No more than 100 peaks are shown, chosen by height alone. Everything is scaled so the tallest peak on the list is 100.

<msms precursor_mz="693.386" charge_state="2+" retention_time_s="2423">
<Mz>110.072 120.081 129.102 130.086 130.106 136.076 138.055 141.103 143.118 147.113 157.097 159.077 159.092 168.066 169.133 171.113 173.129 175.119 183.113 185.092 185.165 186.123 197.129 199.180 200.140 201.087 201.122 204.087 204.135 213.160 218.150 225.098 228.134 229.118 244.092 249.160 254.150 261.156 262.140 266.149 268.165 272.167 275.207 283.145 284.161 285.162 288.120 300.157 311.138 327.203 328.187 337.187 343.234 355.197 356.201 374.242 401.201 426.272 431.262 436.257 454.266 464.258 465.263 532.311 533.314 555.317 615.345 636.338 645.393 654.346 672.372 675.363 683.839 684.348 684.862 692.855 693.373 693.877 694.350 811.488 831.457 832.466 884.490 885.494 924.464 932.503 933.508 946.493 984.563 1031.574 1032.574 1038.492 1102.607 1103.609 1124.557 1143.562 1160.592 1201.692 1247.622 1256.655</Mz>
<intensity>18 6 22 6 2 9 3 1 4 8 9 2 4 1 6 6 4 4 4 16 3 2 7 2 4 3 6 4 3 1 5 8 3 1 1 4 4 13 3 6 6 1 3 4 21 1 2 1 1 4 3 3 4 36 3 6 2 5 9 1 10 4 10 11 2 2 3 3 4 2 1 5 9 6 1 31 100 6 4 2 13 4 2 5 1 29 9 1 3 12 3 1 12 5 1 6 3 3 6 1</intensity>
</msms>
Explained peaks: -
Leading candidate: unassigned

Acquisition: The sample material stems from Psylliodes chrysocephalus. Recorded for this sample: material: whole body, adult females (pool of 4). Cleaved with trypsin. Instrument: Q Exactive (fragmentation by HCD).